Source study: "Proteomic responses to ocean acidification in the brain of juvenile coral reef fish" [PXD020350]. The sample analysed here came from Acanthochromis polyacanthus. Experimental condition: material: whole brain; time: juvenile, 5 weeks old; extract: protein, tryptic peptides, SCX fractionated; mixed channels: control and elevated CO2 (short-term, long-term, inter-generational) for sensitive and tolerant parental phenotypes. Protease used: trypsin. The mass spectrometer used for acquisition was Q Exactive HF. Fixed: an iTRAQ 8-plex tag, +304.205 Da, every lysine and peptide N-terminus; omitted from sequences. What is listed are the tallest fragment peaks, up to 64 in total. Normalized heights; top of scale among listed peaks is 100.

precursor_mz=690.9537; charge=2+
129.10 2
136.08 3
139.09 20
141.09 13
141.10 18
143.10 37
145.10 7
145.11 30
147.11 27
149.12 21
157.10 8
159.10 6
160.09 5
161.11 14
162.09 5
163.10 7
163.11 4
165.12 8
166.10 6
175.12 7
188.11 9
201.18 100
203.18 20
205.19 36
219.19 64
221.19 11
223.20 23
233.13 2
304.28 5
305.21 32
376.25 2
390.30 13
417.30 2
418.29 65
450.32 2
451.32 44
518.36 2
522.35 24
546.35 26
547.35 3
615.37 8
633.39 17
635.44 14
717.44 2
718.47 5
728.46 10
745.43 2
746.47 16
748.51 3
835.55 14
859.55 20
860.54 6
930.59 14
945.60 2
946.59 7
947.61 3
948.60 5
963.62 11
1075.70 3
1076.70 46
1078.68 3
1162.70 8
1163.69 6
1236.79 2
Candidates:
* LQSLLAK, firm, 99%
Monoisotopic mass: 1379.8962 Da | Explained intensity: 36% | Backbone bonds with an ion: 6 of 6 | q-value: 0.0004 | Source protein: Dynein light intermediate chain (A0A3Q1H4S3) | Taxon: Acanthochromis polyacanthus | Measured neutral mass: 1379.893 Da
Peak labels: 305.21 -> tag ion | 390.30 -> a1+ | 418.29 -> b1+ | 451.32 -> y1+ | 518.36 -> a2+ | 522.35 -> y2+ | 546.35 -> b2+ | 615.37 -> b3-H2O+ | 633.39 -> b3+ | 635.44 -> y3+ | 718.47 -> a4+ | 728.46 -> b4-H2O+ | 746.47 -> b4+ | 748.51 -> y4+ | 835.55 -> y5+ | 859.55 -> b5+ | 930.59 -> b6+ | 945.60 -> y6-H2O+ | 946.59 -> y6-NH3+ | 963.62 -> y6+